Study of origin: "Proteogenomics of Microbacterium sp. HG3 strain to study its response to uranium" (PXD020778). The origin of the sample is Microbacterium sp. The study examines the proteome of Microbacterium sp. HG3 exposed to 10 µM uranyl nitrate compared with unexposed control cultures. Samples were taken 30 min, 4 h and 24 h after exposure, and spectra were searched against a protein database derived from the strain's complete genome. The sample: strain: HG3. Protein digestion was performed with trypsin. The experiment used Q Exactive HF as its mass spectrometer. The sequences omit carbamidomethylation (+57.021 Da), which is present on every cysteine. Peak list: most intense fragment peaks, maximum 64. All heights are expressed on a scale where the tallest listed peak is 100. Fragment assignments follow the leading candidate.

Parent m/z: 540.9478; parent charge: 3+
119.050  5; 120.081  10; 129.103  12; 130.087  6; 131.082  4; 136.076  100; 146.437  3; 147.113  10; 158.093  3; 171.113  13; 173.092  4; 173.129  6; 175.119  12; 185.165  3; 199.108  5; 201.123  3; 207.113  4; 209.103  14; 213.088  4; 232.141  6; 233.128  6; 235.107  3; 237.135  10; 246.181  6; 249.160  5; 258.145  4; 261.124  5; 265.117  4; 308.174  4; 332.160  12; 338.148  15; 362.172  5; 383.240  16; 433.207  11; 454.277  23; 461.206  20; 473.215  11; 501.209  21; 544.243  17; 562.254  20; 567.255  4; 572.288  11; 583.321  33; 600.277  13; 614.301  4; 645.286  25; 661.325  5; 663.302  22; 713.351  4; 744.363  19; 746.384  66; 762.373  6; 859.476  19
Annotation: y1+ +K 147.11 | y2+ +V 246.18 | y3+ +H 383.24 | y4+ +A 454.28 | y5+ +E 583.32 | y6+ +Y 746.38 | y7+ +I 859.48 | b2+ +TP 199.11 | b3+ +Y 362.17 | b4+ +A 433.21 | b5+ +E 562.25 | b6+ +T 663.30 | b7+ +V 762.37 | y1-H2O+ 129.10 | y1-NH3+ 130.09 | b5-H2O+ 544.24 | b6-H2O+ 645.29 | b7-H2O+ 744.36 | a2+ 171.11 | int. TV-CO 173.13 | int. TV 201.12 | int. YA-CO 207.11 | int. AH 209.10 | int. PY-CO 233.13 | int. YA 235.11 | int. HV 237.14 | int. PY 261.12 | int. AHV 308.17 | int. PYA 332.16 | int. EAH 338.15 | int. PYAE 461.21 | int. YEAH 501.21 | int. PYAETV 661.33 | imm. Y 136.08
Peptide: TPYAETVIYEAHVK
Confidence in the match: 98%
Modifications: none | Monoisotopic mass: 1619.8195 Da | Precursor mass error: +1.3 ppm | Order taken from the database: T1-P2